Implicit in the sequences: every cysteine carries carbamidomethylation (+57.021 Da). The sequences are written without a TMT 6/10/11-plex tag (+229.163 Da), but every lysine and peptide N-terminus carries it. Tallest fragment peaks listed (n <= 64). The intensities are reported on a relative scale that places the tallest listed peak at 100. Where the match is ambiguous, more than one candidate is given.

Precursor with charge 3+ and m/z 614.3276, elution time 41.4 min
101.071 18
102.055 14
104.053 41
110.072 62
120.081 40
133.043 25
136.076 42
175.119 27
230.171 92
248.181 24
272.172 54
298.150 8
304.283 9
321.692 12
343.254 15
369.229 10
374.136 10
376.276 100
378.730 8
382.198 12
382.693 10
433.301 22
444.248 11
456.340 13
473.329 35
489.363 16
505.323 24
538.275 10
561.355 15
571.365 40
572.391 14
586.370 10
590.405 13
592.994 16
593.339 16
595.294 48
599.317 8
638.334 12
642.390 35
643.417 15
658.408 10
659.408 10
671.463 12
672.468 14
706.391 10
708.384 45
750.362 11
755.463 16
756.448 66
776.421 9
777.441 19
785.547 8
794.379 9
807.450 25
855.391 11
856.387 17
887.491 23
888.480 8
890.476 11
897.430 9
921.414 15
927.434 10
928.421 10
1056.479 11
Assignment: LIN(+0.98)ANMM(+15.99)VLGHEPR, very strong, 98%
Theoretical neutral mass: 1839.9538 Da; Explained intensity: 45%; Bonds covered: 12 of 13; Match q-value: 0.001
Assigned peaks:
ion	m/z
tag ion	230.171
b5	756.448
immonium H	110.072
y2	272.172
y5	595.294
y6	708.384
immonium M	104.053
b3	571.365
b4	642.390
y1	175.119
y7	807.450
b6	887.491
parent-CH4SO^3+	592.994
b1	343.254
immonium E	102.055
b2	456.340
y4	538.275
y5^2+	298.150

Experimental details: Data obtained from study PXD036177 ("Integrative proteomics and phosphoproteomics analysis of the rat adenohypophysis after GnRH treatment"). The sample derives from Rattus norvegicus. The sample: material: adenohypophysis; multiplexed conditions: negative control and GnRH (gonadorelin) treated. The digesting enzyme was trypsin. Instrument: Q Exactive HF; fragmentation: HCD.